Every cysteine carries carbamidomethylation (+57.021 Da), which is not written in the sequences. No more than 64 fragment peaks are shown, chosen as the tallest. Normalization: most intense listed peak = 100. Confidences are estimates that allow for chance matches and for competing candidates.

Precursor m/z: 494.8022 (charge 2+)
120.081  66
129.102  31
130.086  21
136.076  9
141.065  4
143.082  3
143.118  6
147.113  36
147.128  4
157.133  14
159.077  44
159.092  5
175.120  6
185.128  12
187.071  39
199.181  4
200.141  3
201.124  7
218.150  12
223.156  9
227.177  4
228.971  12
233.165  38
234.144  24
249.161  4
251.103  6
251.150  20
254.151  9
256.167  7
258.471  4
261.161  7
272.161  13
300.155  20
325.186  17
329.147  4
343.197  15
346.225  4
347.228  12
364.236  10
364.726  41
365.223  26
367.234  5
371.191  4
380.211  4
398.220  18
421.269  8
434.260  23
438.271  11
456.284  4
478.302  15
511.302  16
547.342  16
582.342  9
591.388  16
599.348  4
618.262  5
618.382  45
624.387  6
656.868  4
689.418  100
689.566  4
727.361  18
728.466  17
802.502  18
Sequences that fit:
1) FLHLIFAK (0.99)
Mods: none | Theoretical neutral mass: 987.5906 Da | Error: -0.7 ppm | Explained intensity: 35% | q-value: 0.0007 | Precursor neutral mass: 987.590 Da
Peak annotations:
120.081  66 imm F
129.102  31 y1-H2O
130.086  21 y1-NH3
136.076  9 ?
141.065  4 ?
143.082  3 ?
143.118  6 ?
147.113  36 y1
147.128  4 ?
157.133  14 ?
159.077  44 ?
159.092  5 ?
175.120  6 ?
185.128  12 ?
187.071  39 ?
199.181  4 ?
200.141  3 y2-H2O
201.124  7 y2-NH3
218.150  12 y2
223.156  9 ?
227.177  4 ?
228.971  12 ?
233.165  38 a2
234.144  24 ?
249.161  4 ?
251.103  6 ?
251.150  20 ?
254.151  9 ?
256.167  7 ?
258.471  4 ?
261.161  7 b2
272.161  13 ?
300.155  20 ?
325.186  17 ?
329.147  4 ?
343.197  15 ?
346.225  4 ?
347.228  12 ?
364.236  10 internal LHL
364.726  41 y6^2
365.223  26 ?
367.234  5 ?
371.191  4 ?
380.211  4 b3-H2O
398.220  18 b3
421.269  8 y7^2
434.260  23 ?
438.271  11 ?
456.284  4 ?
478.302  15 y4
511.302  16 b4
547.342  16 ?
582.342  9 ?
591.388  16 y5
599.348  4 ?
618.262  5 ?
618.382  45 ?
624.387  6 b5
656.868  4 ?
689.418  100 ?
689.566  4 ?
727.361  18 ?
728.466  17 ?
802.502  18 ?

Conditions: Enzyme: trypsin. The instrument was Orbitrap Exploris 480, and the fragmentation method was HCD.